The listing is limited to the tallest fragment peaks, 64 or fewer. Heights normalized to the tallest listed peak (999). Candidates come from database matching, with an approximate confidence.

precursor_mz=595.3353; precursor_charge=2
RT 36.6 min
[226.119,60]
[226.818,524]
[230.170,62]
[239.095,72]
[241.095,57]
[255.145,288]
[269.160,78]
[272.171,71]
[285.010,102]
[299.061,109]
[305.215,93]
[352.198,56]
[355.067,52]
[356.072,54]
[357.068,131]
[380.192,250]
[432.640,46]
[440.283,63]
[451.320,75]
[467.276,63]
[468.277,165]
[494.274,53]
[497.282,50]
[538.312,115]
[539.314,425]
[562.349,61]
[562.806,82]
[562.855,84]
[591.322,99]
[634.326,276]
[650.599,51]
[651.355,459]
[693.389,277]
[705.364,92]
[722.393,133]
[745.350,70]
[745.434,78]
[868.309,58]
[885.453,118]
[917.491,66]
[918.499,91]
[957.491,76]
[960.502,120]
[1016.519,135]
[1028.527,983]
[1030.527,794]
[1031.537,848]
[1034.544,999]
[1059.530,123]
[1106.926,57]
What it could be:
1. [TMTpro]-YAPGPQPR (confidence 0.95)
PTMs: a TMTpro tag on the N-terminus
Monoisotopic mass: 1188.6576 Da
Precursor mass error: -1.3 ppm
Share of listed intensity explained: 30%
Backbone bonds with an ion: 4 of 7
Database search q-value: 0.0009
Protein: Peptide chain release factor 3 (prfC, Q6ML87)
Protein positions: 278-285
Stretches of unproven order: P3-G4, P5-Q6, P7-R8
Annotation: 272.17 (y2), 497.28 (y4), 651.36 (y6), 722.39 (y7), 468.28 (b1), 539.31 (b2), 693.39 (b4), 918.50 (b6), 255.15 (y2-NH3), 634.33 (y6-NH3), 705.36 (y7-NH3), 440.28 (a1), 226.12 (APG internal), 380.19 (PGPQ internal), 305.22 (tag ion)

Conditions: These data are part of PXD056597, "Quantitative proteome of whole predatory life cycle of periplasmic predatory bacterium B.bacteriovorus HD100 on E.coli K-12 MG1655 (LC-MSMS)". Organism: Bdellovibrio bacteriovorus HD100. Conditions of this sample: strain: HD100 and K-12 MG1655; material: cell pellet; genotype: wild type; medium: Ca/HEPES buffer. Proteolysis was carried out with trypsin. The mass spectrometer was Orbitrap Fusion Lumos.